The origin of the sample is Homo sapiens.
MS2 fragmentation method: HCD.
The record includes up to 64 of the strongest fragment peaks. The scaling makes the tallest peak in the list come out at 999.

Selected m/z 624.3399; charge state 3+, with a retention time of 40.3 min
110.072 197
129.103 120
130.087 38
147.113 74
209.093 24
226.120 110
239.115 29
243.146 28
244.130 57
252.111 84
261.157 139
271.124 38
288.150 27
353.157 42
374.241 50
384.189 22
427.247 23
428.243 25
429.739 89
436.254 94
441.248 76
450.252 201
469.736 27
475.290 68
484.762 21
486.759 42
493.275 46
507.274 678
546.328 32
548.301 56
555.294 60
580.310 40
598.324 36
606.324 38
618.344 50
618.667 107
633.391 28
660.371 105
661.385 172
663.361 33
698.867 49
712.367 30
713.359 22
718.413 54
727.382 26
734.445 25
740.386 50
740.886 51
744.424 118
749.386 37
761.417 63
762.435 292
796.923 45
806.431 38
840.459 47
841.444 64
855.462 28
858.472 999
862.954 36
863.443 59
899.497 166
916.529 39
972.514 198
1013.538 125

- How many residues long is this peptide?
  Length: 16 residues.

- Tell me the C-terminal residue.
  Lysine (K).

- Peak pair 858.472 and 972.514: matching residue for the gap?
  The spacing of 114.042 matches asparagine (N), whose residue mass is 114.043.

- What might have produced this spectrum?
  MRFLITHNPTNATLNK
Assignment confidence: almost certain, 99%

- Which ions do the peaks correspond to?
  imm. H: 110.072
y1-18: 129.103
y1-17: 130.087
y1: 147.113
TH internal: 239.115
y2-18: 243.146
y2-17: 244.130
HN internal: 252.111
y2: 261.157
b2-17: 271.124
b2: 288.150
THN internal: 353.157
y3: 374.241
PTNA internal: 384.189
y8^2: 429.739
b7-18^2: 441.248
b7^2: 450.252
y4: 475.290
y9^2: 486.759
b8^2: 507.274
y5: 546.328
b4: 548.301
y10^2: 555.294
PTNATL internal: 598.324
b10^2: 606.324
precursor-17^3: 618.667
a5: 633.391
y6: 660.371
b5: 661.385
b12^2: 698.867
a6: 734.445
b13-18^2: 740.386
b13-18^2 M+1: 740.886
b6-18: 744.424
b13^2: 749.386
y7: 761.417
b6: 762.435
b14-18^2: 796.923
y8-18: 840.459
y8-17: 841.444
y8: 858.472
b15^2: 862.954
b7: 899.497
y9: 972.514
b8: 1013.538

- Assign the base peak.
  m/z: 858.472 | Ion: y8 | Description: the last 8 residues (PTNATLNK), charge 1+

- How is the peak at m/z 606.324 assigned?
  Peak m/z 606.324 -> b10^2: the first 10 residues (MRFLITHNPT), charge 2+.

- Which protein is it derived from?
  Protein tyrosine phosphatase type IVA 1 (PTP4A1, Q93096), residues 17 to 32 (shared; other genes: 1).

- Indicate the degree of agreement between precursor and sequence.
  theoretical_mz=624.3367; error=+5.1 ppm.